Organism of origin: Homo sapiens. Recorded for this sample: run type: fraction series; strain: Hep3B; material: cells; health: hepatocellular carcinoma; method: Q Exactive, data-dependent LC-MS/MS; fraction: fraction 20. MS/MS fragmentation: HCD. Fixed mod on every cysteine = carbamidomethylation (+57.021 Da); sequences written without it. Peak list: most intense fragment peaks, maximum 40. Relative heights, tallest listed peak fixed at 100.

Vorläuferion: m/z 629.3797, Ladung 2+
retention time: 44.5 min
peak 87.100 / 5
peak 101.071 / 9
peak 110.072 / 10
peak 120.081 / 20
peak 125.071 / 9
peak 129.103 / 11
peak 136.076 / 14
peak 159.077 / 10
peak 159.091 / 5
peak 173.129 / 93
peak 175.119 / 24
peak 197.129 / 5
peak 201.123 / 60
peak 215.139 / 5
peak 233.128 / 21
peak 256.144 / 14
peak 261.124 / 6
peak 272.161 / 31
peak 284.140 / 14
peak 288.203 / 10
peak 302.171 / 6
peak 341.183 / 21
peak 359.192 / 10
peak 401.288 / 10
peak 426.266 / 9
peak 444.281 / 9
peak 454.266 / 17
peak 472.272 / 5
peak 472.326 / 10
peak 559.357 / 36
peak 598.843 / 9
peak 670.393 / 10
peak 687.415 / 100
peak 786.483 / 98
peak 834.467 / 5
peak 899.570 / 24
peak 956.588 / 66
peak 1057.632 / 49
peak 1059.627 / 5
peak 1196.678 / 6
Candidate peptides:
1) SLTGLVQSALLR (prob. 99%)
Modified residues: none | Elemental formula: C55H100N16O17 | Mass error: -0.3 ppm | Intensity explained: 81% | Residues the ladder does not order: S1-L2
Assignments:
* 101.071 = imm(Q)
* 159.077 = int TG
* 173.129 = a2
* 175.119 = y1
* 197.129 = int LT-H2O
* 201.123 = b2
* 215.139 = int LT
* 272.161 = int LTG
* 288.203 = y2
* 302.171 = b3
* 341.183 = b4-H2O
* 359.192 = b4
* 401.288 = y3
* 444.281 = a5
* 454.266 = b5-H2O
* 472.272 = b5
* 472.326 = y4
* 559.357 = y5
* 670.393 = y6-NH3
* 687.415 = y6
* 786.483 = y7
* 899.570 = y8
* 956.588 = y9
* 1057.632 = y10